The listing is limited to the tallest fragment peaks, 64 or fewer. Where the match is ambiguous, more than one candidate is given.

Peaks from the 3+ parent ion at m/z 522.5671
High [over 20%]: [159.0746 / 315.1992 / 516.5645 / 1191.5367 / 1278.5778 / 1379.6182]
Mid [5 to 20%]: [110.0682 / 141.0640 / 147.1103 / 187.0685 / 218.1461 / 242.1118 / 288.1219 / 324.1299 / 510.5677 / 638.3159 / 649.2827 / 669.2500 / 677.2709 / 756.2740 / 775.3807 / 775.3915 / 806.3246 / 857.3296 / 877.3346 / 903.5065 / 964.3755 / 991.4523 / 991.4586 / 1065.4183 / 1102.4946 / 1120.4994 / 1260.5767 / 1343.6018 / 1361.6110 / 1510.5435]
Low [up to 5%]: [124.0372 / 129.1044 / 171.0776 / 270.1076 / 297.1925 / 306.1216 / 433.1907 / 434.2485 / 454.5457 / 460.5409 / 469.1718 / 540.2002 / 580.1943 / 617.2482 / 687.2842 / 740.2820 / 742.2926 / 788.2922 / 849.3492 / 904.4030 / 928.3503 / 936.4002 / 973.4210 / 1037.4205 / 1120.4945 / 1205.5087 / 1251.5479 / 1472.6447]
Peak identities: 110.07 (imm H) | 147.11 (y1+) | 159.07 (a2+) | 187.07 (b2+) | 218.15 (y2+) | 270.11 (b3-H2O+) | 288.12 (b3+) | 297.19 (y3-H2O+) | 315.20 (y3+) | 324.13 (int HDA) | 434.25 (y4-H2O+) | 460.54 (y13+++) | 516.56 (precursor-H2O+++) | 617.25 (b12-H2O++) | 638.32 (y6+) | 775.38 (y7+) | 928.35 (b9+) | 991.46 (y9+) | 1102.49 (y10-H2O+) | 1120.50 (y10+) | 1191.54 (y11+) | 1260.58 (y12-H2O+) | 1278.58 (y12+) | 1361.61 (y13-H2O+) | 1379.62 (y13+)
Shortlist: {"GETSAESEHDAHPAK": 0.99}
Modified residues: none | Calculated mass: 1564.6754 Da | Precursor mass error: +2.6 ppm | Bonds covered: 10 of 14 | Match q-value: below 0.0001 | Protein match: Na(+)/H(+) exchange regulatory cofactor NHE-RF3 (Pdzk1, Q9JIL4) | Location: 486-500 | Protein's organism: Mus musculus | Observed mass: 1564.679 Da | Residues the ladder does not order: G1-E2, S7-E8, D10-H12

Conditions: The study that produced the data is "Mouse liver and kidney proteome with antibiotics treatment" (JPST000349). Origin (species): Mus musculus. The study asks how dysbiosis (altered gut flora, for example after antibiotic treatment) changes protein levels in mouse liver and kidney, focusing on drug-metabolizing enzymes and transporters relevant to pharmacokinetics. Conditions of this sample: material: kidney. Proteolysis: trypsin. Source instrument: TripleTOF 5600.